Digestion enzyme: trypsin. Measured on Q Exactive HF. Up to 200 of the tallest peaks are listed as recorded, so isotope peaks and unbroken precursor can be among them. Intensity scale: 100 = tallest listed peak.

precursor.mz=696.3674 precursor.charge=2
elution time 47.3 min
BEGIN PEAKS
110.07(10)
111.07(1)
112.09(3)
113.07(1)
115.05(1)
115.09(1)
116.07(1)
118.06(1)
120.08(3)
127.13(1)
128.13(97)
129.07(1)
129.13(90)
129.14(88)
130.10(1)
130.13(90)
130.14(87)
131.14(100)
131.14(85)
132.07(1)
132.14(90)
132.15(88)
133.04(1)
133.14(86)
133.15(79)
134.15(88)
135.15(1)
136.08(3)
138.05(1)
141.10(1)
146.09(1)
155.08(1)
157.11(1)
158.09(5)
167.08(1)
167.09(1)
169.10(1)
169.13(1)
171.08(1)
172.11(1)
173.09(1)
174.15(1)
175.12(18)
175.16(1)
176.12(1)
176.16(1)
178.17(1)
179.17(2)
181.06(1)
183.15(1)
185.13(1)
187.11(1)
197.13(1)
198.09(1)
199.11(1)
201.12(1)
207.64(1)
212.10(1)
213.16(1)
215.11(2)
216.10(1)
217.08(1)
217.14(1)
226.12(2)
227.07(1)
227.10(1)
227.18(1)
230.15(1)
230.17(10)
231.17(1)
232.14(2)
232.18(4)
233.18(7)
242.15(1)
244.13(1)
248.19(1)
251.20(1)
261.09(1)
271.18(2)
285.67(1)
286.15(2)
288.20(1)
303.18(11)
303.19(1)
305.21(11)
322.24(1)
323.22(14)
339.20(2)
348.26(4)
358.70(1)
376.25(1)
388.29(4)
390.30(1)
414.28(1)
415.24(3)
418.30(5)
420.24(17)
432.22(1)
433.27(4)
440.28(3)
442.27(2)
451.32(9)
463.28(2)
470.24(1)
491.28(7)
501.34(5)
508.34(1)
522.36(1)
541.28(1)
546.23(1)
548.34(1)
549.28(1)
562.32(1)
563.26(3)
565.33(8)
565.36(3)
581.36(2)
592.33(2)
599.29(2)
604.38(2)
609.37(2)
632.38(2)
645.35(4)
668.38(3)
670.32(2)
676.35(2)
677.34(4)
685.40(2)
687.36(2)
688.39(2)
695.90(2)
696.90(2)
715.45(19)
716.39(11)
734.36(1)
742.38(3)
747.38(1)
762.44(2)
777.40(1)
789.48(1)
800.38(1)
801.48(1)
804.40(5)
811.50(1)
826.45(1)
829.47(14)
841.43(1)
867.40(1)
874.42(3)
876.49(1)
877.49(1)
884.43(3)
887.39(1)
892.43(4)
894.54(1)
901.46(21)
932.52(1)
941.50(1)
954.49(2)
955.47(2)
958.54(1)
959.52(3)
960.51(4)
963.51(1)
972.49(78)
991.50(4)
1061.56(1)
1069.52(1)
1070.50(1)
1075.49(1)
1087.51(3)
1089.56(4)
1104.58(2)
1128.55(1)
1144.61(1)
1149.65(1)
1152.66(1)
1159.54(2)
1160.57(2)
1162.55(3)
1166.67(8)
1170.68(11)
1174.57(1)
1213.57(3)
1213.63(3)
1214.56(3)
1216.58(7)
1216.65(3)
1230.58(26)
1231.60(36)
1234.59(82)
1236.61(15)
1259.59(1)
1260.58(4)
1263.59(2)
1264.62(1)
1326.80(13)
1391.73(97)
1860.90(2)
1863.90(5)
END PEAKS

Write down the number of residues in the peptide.
11 amino acid residues.

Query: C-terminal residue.
Arginine, R.

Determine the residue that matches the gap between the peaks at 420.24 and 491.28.
gap=71.04; residue=alanine (A); residue mass=71.04

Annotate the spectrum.
112.09 (immonium R-NH3), 127.13 (reporter), 128.13 (reporter), 129.13 (reporter), 129.14 (reporter), 130.13 (reporter), 130.14 (reporter), 131.14 (reporter), 131.14 (reporter), 132.14 (reporter), 132.15 (reporter), 133.14 (reporter), 133.15 (reporter), 134.15 (reporter), 135.15 (reporter), 157.11 (y(1)-H2O), 158.09 (y(1)-NH3), 175.12 (y(1)), 176.12 (y(1) iso1), 215.11 (y(2)-NH3), 226.12 (internal APG), 232.14 (y(2)), 242.15 (internal GAL), 286.15 (y(3)-NH3), 303.18 (y(3)), 305.21 (cleaved tag), 339.20 (internal PGAL), 420.24 (b(1)), 432.22 (y(4)), 463.28 (a(2)), 470.24 (internal PGALM), 491.28 (b(2)), 546.23 (y(5)-NH3), 563.26 (y(5)), 599.29 (internal PGALME), 645.35 (b(4)), 676.35 (y(6)), 687.36 (p-H2O^2), 688.39 (a(5)), 716.39 (b(5)), 747.38 (y(7)), 801.48 (a(6)), 804.40 (y(8)), 829.47 (b(6)), 884.43 (y(9)-NH3), 901.46 (y(9)), 932.52 (a(7)), 954.49 (y(10)-H2O), 955.47 (y(10)-NH3), 960.51 (b(7)), 972.49 (y(10)), 1061.56 (a(8)), 1089.56 (b(8)), 1391.73 (p)

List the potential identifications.
[TMTpro]-DAPGALMEAGR
Match confidence: very high, 99%

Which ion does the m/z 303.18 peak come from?
It is y(3) at m/z 303.18: the last 3 residues (AGR), charge 1+.

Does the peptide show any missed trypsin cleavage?
None present.

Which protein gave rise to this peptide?
non-specific serine/threonine protein kinase (Wnk2, A0A0G2KAS8), residues 9 to 19.

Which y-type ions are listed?
y1, y2, y3, y4, y5, y6, y7, y8, y9 and y10.